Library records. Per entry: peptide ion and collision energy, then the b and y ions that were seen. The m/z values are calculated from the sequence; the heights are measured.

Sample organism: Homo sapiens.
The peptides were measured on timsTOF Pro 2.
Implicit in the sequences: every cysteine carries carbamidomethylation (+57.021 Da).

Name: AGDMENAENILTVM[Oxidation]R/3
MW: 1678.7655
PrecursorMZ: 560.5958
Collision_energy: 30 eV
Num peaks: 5
421.223 100 y3
522.270 93 y4
818.299 92 b8
862.482 24 y7
932.341 83 b9

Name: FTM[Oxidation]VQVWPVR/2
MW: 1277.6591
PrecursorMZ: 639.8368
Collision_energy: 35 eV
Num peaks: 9
371.240 65 y3
396.159 43 b3
495.227 81 b4
557.319 69 y4
623.286 74 b5
784.446 40 y6
883.515 61 y7
908.433 25 b7
1030.550 100 y8

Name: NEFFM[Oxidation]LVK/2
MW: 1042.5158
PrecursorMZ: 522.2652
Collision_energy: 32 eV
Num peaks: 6
359.265 78 y3
391.161 95 b3
506.301 63 y4
653.369 47 y5
800.438 33 y6
929.480 100 y7

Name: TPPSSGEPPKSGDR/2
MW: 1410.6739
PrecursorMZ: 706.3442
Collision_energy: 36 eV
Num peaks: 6
383.193 100 b4
656.289 41 b7
756.400 76 y7
1029.496 70 y10
1116.528 55 y11
1213.581 90 y12

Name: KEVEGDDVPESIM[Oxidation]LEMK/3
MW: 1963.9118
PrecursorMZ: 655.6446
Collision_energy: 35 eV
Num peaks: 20
357.213 21 b3
387.169 30 b7 2+
485.230 27 b9 2+
486.256 7 b4
543.277 15 b5
547.267 100 y9 2+
549.751 35 b10 2+
658.304 41 b6
667.315 55 y5
773.331 63 b7
780.399 21 y6
844.390 20 b15 2+
854.394 6 y15 2+
867.431 21 y7
872.400 43 b8
996.474 28 y8
1093.527 24 y9
1098.495 13 b10
1185.527 19 b11
1298.611 16 b12

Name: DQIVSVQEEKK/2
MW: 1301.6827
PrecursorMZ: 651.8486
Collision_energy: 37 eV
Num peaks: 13
244.093 68 b2
275.208 42 y2
357.177 18 b3
456.245 39 b4
533.293 66 y4
543.277 38 b5
642.346 40 b6
661.352 49 y5
760.420 37 y6
770.404 50 b7
847.452 95 y7
946.520 100 y8
1059.604 26 y9

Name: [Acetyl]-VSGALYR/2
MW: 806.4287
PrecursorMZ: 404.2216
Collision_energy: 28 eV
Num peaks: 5
338.182 91 y2
357.177 26 b4
451.266 100 y3
579.325 38 y5
633.324 31 b6

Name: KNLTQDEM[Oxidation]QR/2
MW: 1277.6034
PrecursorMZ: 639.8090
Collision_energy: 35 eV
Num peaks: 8
450.213 22 y3
457.277 70 b4
579.255 100 y4
694.282 58 y5
822.341 90 y6
923.389 82 y7
1036.473 22 y8
1150.516 25 y9